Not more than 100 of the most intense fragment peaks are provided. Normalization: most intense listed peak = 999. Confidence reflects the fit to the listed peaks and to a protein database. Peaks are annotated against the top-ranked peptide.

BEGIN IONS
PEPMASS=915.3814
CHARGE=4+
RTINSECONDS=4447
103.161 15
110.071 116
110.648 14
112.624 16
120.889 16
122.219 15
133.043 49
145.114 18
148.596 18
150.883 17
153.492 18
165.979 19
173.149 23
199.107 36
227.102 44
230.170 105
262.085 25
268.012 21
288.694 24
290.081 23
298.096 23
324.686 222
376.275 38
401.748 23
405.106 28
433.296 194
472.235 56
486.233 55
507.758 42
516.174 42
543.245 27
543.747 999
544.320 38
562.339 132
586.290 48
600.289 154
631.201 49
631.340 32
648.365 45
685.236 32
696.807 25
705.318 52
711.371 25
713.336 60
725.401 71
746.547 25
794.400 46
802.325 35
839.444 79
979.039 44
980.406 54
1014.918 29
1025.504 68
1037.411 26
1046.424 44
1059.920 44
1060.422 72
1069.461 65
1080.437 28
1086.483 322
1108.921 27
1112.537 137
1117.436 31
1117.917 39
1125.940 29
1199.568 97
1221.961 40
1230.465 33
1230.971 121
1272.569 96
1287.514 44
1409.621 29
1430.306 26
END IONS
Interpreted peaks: [(543.747, "b6²⁺"), (1086.483, "b6"), (324.686, "b3²⁺"), (433.296, "y2"), (600.289, "b7²⁺"), (1112.537, "y8"), (562.339, "y3"), (110.071, "immonium H"), (230.170, "intact tag"), (1199.568, "b7"), (1272.569, "y9"), (839.444, "y5"), (1060.422, "b14²⁺ 13C"), (725.401, "y4"), (1025.504, "y7"), (1069.461, "b6-NH3"), (713.336, "b9²⁺"), (486.233, "b5²⁺"), (705.318, "y10²⁺"), (631.201, "int PEC(+57.02)ED"), (133.043, "immonium C(cam)"), (794.400, "b4-NH3"), (648.365, "b3"), (1059.920, "b14²⁺"), (227.102, "int PE"), (516.174, "int PEC(+57.02)E"), (1221.961, "y18-NH3²⁺"), (376.275, "y1"), (199.107, "int PE-CO"), (1230.465, "y18²⁺"), (631.340, "b3-NH3"), (1409.621, "y10"), (405.106, "int C(+57.02)ED"), (1037.411, "y15²⁺"), (696.807, "y10-NH3²⁺"), (262.085, "int EC(+57.02)-CO"), (298.096, "int HC(+57.02)"), (290.081, "int EC(+57.02)")]
First choice: (+229.16)-RFDYC(+57.02)DIPEC(+57.02)EDEC(+57.02)MHC(+57.02)SGENYEGK(+229.16)
How sure: 0.99
Lower-ranked matches: none close
Chemical formula: C145[13C]8H226N38[15N]2O54S5; Monoisotopic mass: 3657.4981 Da; Bonds covered: 16 of 24; Species: Felis catus; Precursor neutral mass: 3657.496 Da

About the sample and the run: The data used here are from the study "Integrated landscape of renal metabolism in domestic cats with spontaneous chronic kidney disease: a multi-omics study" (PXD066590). The sample was prepared from Felis catus. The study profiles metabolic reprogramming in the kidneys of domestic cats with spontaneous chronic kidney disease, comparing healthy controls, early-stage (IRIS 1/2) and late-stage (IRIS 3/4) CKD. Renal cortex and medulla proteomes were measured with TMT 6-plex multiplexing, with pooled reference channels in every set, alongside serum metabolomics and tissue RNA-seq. The digestion used trypsin. Acquisition was done on Orbitrap Fusion Lumos.